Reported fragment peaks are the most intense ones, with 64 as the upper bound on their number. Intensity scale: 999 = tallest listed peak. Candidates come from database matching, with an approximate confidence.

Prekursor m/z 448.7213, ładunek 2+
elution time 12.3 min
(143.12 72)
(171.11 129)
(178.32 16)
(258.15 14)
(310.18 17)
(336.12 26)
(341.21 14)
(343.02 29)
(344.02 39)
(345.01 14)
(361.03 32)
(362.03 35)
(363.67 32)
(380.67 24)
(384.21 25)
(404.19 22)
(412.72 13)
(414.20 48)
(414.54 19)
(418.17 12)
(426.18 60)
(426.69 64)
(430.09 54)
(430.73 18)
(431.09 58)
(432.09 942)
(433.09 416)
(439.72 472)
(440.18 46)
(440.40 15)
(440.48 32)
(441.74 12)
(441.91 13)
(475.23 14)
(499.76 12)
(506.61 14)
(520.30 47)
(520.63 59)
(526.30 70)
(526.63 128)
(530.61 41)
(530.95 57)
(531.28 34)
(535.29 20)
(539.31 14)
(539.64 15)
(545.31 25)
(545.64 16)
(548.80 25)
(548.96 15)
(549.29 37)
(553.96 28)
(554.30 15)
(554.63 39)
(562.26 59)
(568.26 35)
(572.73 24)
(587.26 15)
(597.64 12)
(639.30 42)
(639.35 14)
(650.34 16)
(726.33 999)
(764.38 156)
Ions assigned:
- 310.18: y2
- 568.26: y4
- 639.30: y5
- 726.33: y6
- 363.67: y6²⁺
- 171.11: b2
- 258.15: b3
- 587.26: b6
- 143.12: a2
- 439.72: precursor-H2O²⁺
Peptide candidates:
#1 AVSAEEYK - strong, 95%
Modified residues: none; Elemental formula: C39H61N9O15; Cleavages seen: 4 of 7; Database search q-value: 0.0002; Order not fixed by the main ion series: A1-V2, Y7-K8

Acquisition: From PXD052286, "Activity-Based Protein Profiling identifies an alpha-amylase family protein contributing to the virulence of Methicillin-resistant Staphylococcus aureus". Taxon: Staphylococcus aureus. Sample conditions: strain: USA300 JE2; material: cells; medium: tryptic soy agar with 100 mM MgCl2; time: 24 h growth; extract: streptavidin enrichment of probe-labelled proteins. Proteins were cut into peptides with trypsin. MS2 spectra: CID, acquired on LTQ Orbitrap.